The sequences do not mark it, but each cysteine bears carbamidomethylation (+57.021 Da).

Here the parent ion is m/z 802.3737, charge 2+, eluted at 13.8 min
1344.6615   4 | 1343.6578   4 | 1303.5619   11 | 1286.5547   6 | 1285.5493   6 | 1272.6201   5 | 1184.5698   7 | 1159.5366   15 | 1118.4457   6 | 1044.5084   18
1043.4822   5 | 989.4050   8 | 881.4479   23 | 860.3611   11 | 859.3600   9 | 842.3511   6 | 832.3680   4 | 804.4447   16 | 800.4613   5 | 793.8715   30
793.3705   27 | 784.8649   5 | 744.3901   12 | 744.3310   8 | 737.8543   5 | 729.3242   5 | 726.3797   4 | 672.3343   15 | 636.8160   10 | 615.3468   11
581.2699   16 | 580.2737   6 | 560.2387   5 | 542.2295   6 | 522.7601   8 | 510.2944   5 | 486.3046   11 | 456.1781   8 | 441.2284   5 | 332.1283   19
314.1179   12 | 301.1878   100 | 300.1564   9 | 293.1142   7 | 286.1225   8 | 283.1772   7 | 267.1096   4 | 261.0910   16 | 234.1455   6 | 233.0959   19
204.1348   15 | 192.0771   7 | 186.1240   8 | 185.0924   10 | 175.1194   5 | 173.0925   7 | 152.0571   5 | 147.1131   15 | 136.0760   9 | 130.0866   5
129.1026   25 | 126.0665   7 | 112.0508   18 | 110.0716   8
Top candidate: EMALDYHEEGKPGK, probability 99%
Mods: none
Formula: C69H106N18O24S
Explained intensity: 77%
Bonds covered: 12 of 13
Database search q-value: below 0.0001
Order taken from the database: G10-K11
Explained peaks: immonium H (110.0716), y1-H2O (129.1026), y1-NH3 (130.0866), immonium Y (136.0760), y1 (147.1131), y2-H2O (186.1240), y2 (204.1348), a2 (233.0959), b2 (261.0910), int HE (267.1096), y3-H2O (283.1772), int ALD (300.1564), y3 (301.1878), b3-H2O (314.1179), b3 (332.1283), y8^2 (441.2284), y5 (486.3046), y9^2 (522.7601), b5-H2O (542.2295), b5 (560.2387), y10^2 (580.2737), y6 (615.3468), y11^2 (636.8160), y12^2 (672.3343), y7-H2O (726.3797), b13^2 (729.3242), y13^2 (737.8543), y7 (744.3901), precursor-H2O^2 (793.3705), precursor-H2O^2 iso1 (793.8715), a7 (832.3680), b7-H2O (842.3511), b7 (860.3611), y8 (881.4479), b8 (989.4050), y9 (1044.5084), b9 (1118.4457), y10 (1159.5366), y11 (1272.6201), b11-H2O (1285.5493), b11-H2O iso1 (1286.5547), b11 (1303.5619), y12 (1343.6578), y12 iso1 (1344.6615)

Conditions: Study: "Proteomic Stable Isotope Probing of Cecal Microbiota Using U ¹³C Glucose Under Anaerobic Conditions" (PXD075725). Conditions of this sample: organism: mouse cecal microbiota; treatment: 100% U-13C glucose labelling; medium: deoxygenated M9 medium with 0.3 g/L sodium thioglycolate; setting: anaerobic incubation. The proteins had been digested by trypsin. The fragmentation method was HCD, and the measurements were made on Orbitrap Fusion Lumos.